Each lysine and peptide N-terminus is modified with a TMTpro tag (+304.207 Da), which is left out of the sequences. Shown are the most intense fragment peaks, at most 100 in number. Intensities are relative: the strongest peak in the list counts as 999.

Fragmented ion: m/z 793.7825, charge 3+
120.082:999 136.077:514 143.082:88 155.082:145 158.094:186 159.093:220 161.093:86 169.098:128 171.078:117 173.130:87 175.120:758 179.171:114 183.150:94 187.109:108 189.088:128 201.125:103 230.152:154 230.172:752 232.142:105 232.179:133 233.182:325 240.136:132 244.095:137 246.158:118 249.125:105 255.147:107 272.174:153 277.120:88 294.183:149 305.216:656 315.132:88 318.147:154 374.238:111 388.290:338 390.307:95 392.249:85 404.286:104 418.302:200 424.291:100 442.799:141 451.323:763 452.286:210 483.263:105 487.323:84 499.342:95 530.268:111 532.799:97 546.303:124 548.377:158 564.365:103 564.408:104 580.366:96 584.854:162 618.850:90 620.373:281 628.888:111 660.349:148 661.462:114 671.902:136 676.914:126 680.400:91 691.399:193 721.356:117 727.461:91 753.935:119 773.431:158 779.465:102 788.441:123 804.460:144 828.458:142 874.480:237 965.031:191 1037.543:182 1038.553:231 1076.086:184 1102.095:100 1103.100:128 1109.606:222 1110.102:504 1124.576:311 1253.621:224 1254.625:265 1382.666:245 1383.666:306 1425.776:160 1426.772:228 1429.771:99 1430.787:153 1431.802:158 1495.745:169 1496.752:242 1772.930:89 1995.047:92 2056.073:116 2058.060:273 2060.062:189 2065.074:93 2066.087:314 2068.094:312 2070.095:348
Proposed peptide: FKIEESYTLNSNLGR
Match probability: 99%
Formula: C94[13C]14H173N23[15N]4O32
Calculated mass: 2378.3091 Da
Precursor mass error: +7.0 ppm
Matched intensity: 35%
Bond coverage: 12 of 14
Neutral mass: 2378.326 Da
Order not shown by the fragments: S11-L13
Fragment matches: [(120.082, "imm. F"), (136.077, "imm. Y"), (158.094, "y1-17"), (175.120, "y1"), (232.142, "y2"), (305.216, "cleaved tag"), (424.291, "a1"), (442.799, "b2(2+)"), (452.286, "b1"), (499.342, "b3(2+)"), (546.303, "y5"), (660.349, "y6"), (671.902, "b6(2+)"), (773.431, "y7"), (874.480, "y8"), (1037.543, "y9"), (1038.553, "y9 iso1"), (1124.576, "y10"), (1253.621, "y11"), (1254.625, "y11 iso1"), (1382.666, "y12"), (1383.666, "y12 iso1"), (1495.745, "y13"), (1496.752, "y13 iso1")]

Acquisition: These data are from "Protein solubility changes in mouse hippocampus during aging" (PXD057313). Organism of origin: Mus musculus. Sample details: run type: fraction series; material: hippocampus; fraction: 12. Protein digestion was performed with trypsin. Mass spectrometer: Orbitrap Exploris 480. Fragmentation method: HCD.